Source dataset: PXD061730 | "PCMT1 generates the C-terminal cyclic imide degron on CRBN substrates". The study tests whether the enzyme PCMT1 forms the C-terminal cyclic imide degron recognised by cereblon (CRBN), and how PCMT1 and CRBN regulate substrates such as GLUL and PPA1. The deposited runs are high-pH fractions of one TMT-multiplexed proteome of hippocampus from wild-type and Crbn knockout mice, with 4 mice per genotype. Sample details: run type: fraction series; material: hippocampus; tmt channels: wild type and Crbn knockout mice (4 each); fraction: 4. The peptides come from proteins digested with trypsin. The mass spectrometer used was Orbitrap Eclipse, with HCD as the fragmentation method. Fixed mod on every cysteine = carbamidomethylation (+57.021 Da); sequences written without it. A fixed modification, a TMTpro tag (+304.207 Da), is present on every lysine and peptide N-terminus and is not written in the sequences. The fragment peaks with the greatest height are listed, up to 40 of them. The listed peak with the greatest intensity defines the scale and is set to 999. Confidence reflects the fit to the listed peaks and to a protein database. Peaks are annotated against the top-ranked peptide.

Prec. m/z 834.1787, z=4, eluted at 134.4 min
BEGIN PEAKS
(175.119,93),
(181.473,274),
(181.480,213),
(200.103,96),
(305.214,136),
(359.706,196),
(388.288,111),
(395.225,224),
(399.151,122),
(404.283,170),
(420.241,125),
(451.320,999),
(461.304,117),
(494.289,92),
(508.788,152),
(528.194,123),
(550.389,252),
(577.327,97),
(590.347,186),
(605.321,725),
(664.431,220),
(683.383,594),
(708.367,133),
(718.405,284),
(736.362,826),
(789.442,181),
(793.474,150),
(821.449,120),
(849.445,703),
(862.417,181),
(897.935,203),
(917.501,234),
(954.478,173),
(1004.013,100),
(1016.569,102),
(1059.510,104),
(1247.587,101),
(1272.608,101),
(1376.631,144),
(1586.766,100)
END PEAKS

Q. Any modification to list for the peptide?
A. Yes, as follows: oxidation on M21.

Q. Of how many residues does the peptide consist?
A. Number of residues: 25.

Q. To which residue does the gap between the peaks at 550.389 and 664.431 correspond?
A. They sit 114.042 apart, and that matches asparagine (N) (residue mass 114.043).

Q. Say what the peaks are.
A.
y1 +K	451.320
y2 +V	550.389
y3 +N	664.431
y4 +E	793.474
b1 +D	420.241
b3 +GQ	605.321
b4 +M	736.362
b5 +L	849.445
b9	1247.587
b10 +E	1376.631
b12 +PL	1586.766
b13 2+ +H	862.417
b14 2+ +A	897.935
b15 2+ +L	954.478
b16 2+ +V	1004.013
a3	577.327
a4	708.367
a5	821.449
internal PGED	399.151
internal PGEDE	528.194
intact tag	305.214

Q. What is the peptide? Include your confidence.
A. DGQMLPGEDEPLHALVTANTM(ox)ENVK [near certain]

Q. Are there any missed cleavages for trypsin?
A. It has none.

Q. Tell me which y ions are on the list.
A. y1, y2, y3 and y4.

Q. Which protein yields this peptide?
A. Splicing factor 1 (SF1, Q15637, Homo sapiens), residues 192 to 216; number of other genes with the same peptide: 1.

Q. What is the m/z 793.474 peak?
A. m/z 793.474 is y4: the last 4 residues (ENVK), charge 1+.